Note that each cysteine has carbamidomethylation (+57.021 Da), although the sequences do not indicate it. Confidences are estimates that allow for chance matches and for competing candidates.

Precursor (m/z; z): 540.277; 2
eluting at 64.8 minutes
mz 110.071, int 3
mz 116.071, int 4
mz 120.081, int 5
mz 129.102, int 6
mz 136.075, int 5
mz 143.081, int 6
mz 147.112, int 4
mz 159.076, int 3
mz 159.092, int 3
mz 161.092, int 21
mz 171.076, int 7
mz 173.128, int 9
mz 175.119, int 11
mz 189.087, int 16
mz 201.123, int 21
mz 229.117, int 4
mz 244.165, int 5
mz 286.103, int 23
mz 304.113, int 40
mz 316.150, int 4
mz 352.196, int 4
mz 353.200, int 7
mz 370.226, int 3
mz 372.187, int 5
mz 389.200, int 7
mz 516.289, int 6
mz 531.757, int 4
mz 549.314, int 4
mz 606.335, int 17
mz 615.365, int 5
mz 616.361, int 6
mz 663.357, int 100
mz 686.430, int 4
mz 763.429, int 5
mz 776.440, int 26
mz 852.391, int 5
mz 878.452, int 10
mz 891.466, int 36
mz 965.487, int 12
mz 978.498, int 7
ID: TSDIGGFQVR (very strong)
Modified residues: none; Chemical formula: C46H74N14O16; Theoretical neutral mass: 1078.5407 Da; Bonds covered: 7 of 9; Measured neutral mass: 1078.539 Da; Stretches of unproven order: F7-V9
Fragment ions:
120.081 → F immonium
161.092 → a(2)
171.076 → b(2)-H2O
175.119 → y(1)
189.087 → b(2)
201.123 → internal DI-CO
229.117 → internal DI
286.103 → b(3)-H2O
304.113 → b(3)
316.150 → internal SDI
549.314 → y(4)
606.335 → y(5)
663.357 → y(6)
776.440 → y(7)
891.466 → y(8)
978.498 → y(9)

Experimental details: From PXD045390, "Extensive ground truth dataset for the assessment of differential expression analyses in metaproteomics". The peptides result from digestion with trypsin. Recorded with HCD fragmentation (instrument: Orbitrap Exploris 480).